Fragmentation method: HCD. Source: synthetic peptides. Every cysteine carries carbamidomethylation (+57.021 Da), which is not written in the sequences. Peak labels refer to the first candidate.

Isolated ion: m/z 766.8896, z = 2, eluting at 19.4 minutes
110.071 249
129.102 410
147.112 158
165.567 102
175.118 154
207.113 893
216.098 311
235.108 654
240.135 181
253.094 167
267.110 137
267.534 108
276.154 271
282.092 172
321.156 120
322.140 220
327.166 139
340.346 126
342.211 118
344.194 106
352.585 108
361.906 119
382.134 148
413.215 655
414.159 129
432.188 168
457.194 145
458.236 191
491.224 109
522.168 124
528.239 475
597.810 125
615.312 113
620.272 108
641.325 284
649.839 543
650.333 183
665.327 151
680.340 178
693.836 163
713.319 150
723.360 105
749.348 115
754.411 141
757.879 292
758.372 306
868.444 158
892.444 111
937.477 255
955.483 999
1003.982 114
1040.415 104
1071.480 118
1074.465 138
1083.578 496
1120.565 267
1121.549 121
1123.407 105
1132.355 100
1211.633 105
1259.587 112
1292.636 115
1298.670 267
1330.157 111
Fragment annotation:
mz,ion
147.112,y1
276.154,y2
413.215,y3
528.239,y4
641.325,y5
754.411,y6
868.444,y7
955.483,y8
1083.578,y9
1211.633,y10
1298.670,y11
649.839,y11 2+
235.108,b2
322.140,b3
665.327,b6
892.444,b8
1120.565,b10
693.836,b12 2+
129.102,y1-H2O
937.477,y8-H2O
597.810,y10-NH3 2+
432.188,b4-H2O
207.113,a2
757.879,p-H2O 2+
758.372,p-NH3 2+
216.098,SQ internal
253.094,DH internal
267.110,HE internal
344.194,SQK internal
382.134,DHE internal
458.236,QKSN internal
110.071,immonium H
Proposed sequence: SFSQKSNLIDHEK - 0.99
PTMs: none
Calculated mass: 1531.7631 Da
Error: +1.0 ppm
Backbone bonds with an ion: 11 of 12
Neutral mass: 1531.765 Da
Stretches of unproven order: S1-F2